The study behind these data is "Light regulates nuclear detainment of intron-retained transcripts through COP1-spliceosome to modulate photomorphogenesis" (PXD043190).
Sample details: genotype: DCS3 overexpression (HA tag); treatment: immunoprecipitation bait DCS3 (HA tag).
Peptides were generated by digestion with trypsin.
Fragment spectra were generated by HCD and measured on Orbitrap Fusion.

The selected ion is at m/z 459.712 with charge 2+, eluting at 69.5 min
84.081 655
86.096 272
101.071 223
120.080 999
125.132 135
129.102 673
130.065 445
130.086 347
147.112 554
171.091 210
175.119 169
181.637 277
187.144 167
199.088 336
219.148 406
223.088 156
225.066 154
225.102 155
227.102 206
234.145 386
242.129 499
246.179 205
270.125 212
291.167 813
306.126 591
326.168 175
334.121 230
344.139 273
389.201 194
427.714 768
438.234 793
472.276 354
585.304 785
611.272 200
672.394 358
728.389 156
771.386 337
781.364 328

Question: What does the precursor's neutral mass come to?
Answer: 917.409 Da, the result of (m/z minus 1.00728) times 2.

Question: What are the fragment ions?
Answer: y1 = 147.112, y2 = 234.145, y3 = 291.167, y4 = 438.234, y5 = 585.304, y6 = 771.386, b2 = 334.121, y1-H2O = 129.102, y1-NH3 = 130.086, b2-CH4SO = 270.125, a2 = 306.126, precursor-CH4SO^2 = 427.714, imm. K-NH3 = 84.081, imm. F = 120.080

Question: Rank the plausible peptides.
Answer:
1. M[Oxidation]WFFGSK [very high, 99%]

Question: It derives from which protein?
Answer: Short-chain dehydrogenase TIC 32, chloroplastic (TIC32, A2RVM0), residues 1 to 7 (other genes whose proteins hold it: 5).

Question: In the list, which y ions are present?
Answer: y1, y2, y3, y4, y5 and y6.

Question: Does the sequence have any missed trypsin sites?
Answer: None.